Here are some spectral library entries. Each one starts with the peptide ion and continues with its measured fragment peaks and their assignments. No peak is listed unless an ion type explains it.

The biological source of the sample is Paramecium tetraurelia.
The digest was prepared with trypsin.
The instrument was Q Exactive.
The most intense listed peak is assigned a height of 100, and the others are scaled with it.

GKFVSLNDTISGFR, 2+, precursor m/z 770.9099
120.082|30 <imm F>
175.120|10 <y1>
186.124|38 <b2>
315.182|17 <b3-18>
333.192|24 <b3>
375.239|4 <int(KFV)>
432.262|15 <b4>
466.239|12 <y4>
680.374|28 <y6>
795.399|13 <y7>
909.444|49 <y8>
1022.534|34 <y9>
1109.559|100 <y10>
1208.628|52 <y11>
1338.663|3 <y12-17>
Chance of being right: 0.99

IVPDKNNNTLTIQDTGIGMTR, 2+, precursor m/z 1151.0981
185.166|2 <a2>
244.128|3 <int(DK)>
341.182|10 <int(PDK)>
464.230|9 <y4>
735.382|25 <y7>
850.409|12 <y8>
938.983|11 <y17(2+)>
978.464|20 <y9>
1036.498|28 <y19-17(2+)>
1045.024|100 <y19(2+)>
1091.560|10 <y10>
1192.607|22 <y11>
1305.667|11 <y12>
1406.738|5 <y13>
1748.832|9 <y16>
Chance of being right: 0.99

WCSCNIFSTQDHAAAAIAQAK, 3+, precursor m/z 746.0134
101.072|11 <imm Q>
110.073|17 <imm H>
120.082|21 <imm F>
129.101|38 <y1-18>
147.113|28 <y1>
159.092|100 <imm W>
290.097|22 <b2>
305.093|13 <int(SCN)>
329.182|13 <y3-17>
346.209|16 <y3>
417.243|33 <y4>
648.340|10 <y13(2+)>
672.401|12 <y7>
691.849|30 <y14(2+)>
743.439|28 <y8>
765.389|80 <y15(2+)>
814.478|27 <y9>
951.530|17 <y10>
973.968|21 <y19(2+)>
1066.562|13 <y11>
1382.683|19 <y14>
1529.743|13 <y15>
Chance of being right: 0.99